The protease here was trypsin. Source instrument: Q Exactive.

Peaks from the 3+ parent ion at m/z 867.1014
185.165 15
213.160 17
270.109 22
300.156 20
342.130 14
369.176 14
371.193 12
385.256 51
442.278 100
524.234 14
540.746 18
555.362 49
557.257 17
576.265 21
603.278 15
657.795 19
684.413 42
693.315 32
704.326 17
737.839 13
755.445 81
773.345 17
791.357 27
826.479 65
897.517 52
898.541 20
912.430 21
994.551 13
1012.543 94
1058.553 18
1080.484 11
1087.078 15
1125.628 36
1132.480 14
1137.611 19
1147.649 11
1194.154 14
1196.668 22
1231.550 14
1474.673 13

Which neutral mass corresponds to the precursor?
Applying (m/z − 1.00728) × 3 yields 2598.282 Da.

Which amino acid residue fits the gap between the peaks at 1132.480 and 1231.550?
The peaks are 99.070 apart, matching valine (V) with residue mass 99.068.

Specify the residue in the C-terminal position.
Residue: arginine (R).

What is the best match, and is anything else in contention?
FSPGDVTSPEDVTAALDAAAELGPLR - 0.99

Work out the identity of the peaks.
385.256  y3
442.278  y4
555.362  y5
755.445  y7
826.479  y8
897.517  y9
1012.543  y10
1125.628  y11
1196.668  y12
603.278  b6
704.326  b7
791.357  b8
1132.480  b11
1231.550  b12
1474.673  b15
773.345  b8-H2O
270.109  internal PGD
300.156  internal ALD
342.130  internal PED
369.176  internal PGDV
371.193  internal AALD
557.257  internal PGDVTS

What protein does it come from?
Oxidoreductase (FRAAL4779, Q0RGG7), residues 55 to 80.

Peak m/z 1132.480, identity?
Peak m/z 1132.480 -> b11: the first 11 residues (FSPGDVTSPED), charge 1+.